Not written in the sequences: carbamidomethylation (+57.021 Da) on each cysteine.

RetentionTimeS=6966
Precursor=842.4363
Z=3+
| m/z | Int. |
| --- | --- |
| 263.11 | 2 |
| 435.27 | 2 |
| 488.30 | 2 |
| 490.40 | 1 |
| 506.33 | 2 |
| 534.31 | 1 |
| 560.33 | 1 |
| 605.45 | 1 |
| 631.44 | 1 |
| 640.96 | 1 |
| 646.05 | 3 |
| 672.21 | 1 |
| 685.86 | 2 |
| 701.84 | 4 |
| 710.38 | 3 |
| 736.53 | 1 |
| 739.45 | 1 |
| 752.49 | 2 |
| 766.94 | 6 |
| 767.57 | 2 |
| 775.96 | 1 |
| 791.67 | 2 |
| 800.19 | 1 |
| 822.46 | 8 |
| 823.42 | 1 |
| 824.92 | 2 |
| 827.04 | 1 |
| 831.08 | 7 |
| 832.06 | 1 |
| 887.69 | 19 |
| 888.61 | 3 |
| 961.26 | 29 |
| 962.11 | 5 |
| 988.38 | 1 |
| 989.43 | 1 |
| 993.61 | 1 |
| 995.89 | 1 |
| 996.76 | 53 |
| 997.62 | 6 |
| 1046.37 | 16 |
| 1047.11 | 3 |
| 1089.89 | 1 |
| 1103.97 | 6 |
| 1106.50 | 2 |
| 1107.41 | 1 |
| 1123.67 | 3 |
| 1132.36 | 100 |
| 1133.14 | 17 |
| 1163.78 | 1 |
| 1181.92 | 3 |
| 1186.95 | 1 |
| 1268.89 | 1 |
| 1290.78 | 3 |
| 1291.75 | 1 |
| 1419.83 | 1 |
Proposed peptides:
1) YVGDVAFLQIEPVEGELNYNKK, probability 99%
Mods: none
Mass error: +0.8 ppm
Intensity explained: 72%
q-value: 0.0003
Source protein: Uncharacterized protein (NWMN_1635, A0A0H3KDC8)
Residues: 9-30
Neutral mass: 2524.287 Da
Fragment matches: 1132.36 is y20++ | 996.76 is y17++ | 961.26 is y16++ | 887.69 is y15++ | 1046.37 is y18++ | 831.08 is y14++ | 1103.97 is y19++ | 766.94 is y13++ | 710.38 is y12++ | 646.05 is y11++ | 1290.78 is y11 | 1106.50 is b10 | 1291.75 is y11 13C | 1107.41 is b10 13C

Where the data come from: Source organism: Staphylococcus aureus subsp. aureus str. Newman. Peptides were produced with trypsin as the protease. MS2 fragmentation method: CID. MS2 resolution: low (0.5 m/z tolerance).